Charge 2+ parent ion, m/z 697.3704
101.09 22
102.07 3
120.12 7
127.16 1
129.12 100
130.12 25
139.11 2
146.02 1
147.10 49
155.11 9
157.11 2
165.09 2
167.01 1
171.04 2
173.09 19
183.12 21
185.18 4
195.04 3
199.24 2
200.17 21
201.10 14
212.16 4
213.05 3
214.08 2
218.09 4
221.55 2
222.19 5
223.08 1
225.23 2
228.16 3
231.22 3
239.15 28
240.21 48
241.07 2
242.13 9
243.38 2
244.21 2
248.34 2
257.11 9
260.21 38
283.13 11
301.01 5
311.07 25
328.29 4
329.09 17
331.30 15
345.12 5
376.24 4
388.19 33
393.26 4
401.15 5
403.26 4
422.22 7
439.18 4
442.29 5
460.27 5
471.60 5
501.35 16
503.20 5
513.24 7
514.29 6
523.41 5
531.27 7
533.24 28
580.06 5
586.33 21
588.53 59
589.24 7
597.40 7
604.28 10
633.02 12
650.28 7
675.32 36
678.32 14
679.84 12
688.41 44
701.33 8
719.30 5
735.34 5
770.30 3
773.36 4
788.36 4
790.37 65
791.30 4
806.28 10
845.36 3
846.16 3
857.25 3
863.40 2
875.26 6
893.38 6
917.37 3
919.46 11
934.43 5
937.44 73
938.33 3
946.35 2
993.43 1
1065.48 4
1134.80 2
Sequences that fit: {"EAQKFDSSLGALK": 0.99}
Mass error: +1.0 ppm | Backbone bonds with an ion: 12 of 12 | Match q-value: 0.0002 | Observed mass: 1392.726 Da | Residues the ladder does not order: none
Assigned peaks:
147.10  y(1)
260.21  y(2)
331.30  y(3)
388.19  y(4)
501.35  y(5)
588.53  y(6)
675.32  y(7)
790.37  y(8)
937.44  y(9)
533.24  y(10)^2
597.40  y(11)^2
633.02  y(12)^2
201.10  b(2)
329.09  b(3)
604.28  b(5)
719.30  b(6)
806.28  b(7)
893.38  b(8)
129.12  y(1)-H2O
242.13  y(2)-H2O
773.36  y(8)-NH3
919.46  y(9)-H2O
183.12  b(2)-H2O
311.07  b(3)-H2O
439.18  b(4)-H2O
586.33  b(5)-H2O
701.33  b(6)-H2O
788.36  b(7)-H2O
173.09  a(2)
688.41  p-H2O^2
120.12  imm F
791.30  y(8) 13C
938.33  y(9) 13C

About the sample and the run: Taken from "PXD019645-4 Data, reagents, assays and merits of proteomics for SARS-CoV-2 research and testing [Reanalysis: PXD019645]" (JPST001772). For digestion, trypsin was used. Spectra were acquired on Orbitrap Fusion Lumos. Fragments were measured at unit resolution, so match them within 0.5 m/z.